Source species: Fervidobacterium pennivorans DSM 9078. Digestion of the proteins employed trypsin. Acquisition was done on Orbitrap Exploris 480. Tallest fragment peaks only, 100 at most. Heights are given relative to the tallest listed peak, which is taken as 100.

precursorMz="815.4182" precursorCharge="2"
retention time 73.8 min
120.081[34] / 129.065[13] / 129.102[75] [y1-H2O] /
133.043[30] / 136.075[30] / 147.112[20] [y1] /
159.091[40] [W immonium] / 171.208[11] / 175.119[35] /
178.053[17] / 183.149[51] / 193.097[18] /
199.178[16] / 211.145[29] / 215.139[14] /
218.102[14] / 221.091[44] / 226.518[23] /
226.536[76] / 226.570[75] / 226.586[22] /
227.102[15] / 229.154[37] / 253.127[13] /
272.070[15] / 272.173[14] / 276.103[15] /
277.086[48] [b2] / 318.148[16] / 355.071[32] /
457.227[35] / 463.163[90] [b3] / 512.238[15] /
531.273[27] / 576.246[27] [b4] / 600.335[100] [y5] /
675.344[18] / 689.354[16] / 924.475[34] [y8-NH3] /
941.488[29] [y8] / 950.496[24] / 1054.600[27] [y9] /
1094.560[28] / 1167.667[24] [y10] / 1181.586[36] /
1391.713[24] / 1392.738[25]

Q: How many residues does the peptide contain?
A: Length: 13 residues.

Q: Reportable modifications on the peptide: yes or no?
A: Yes. To be listed: oxidation on M1.

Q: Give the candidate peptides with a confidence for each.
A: M[+15.9949]EWLIQNVPEVQK
Reliability: 0.99

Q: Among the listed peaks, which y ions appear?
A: y1, y5, y8, y9 and y10.

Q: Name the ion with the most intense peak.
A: The peak at m/z 600.335 belongs to y5, i.e. the last 5 residues (PEVQK), charge 1+.

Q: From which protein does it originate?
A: ATP:glycerol 3-phosphotransferase (Ferpe_0208, H9UA16), residues 136 to 148.